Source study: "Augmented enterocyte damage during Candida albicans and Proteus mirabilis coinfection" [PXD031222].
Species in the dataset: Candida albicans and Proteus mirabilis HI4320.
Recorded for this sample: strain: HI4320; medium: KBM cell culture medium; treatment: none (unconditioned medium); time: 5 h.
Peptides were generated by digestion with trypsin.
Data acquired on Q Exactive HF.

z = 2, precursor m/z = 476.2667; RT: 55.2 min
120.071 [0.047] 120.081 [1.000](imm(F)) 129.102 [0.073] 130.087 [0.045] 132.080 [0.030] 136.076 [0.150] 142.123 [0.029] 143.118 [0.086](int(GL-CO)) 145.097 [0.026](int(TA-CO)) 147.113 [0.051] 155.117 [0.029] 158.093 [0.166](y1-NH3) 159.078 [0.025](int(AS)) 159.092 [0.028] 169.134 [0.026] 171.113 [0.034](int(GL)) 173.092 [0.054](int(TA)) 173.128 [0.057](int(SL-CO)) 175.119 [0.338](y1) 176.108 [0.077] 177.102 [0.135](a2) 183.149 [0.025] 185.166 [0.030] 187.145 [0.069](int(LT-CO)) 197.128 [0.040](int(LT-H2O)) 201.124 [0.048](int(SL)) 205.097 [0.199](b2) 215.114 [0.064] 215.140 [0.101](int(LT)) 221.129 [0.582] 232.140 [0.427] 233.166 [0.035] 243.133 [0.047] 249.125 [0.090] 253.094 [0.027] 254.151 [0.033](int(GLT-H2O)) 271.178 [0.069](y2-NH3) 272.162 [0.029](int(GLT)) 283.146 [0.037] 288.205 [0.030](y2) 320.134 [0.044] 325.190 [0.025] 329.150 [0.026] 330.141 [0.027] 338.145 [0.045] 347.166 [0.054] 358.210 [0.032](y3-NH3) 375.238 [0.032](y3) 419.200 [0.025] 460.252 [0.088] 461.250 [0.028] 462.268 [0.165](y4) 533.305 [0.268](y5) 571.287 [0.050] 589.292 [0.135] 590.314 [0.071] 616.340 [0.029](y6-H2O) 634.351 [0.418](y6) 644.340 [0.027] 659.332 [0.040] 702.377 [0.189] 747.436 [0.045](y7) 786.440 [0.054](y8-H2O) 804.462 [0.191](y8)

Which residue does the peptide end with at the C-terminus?
R = arginine.

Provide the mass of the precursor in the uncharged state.
It is 950.519 Da, since (m/z − 1.00728) × 2 gives that value.

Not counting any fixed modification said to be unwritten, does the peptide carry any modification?
The answer is no.

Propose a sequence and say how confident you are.
FGLTASSLR [0.99]
Probable second peptide in the scan: TFIEIDGR (2+), giving 232.140 (y2), 249.125 (b2), 347.166 (y3), 460.252 (y4), 589.292 (y5), 702.377 (y6)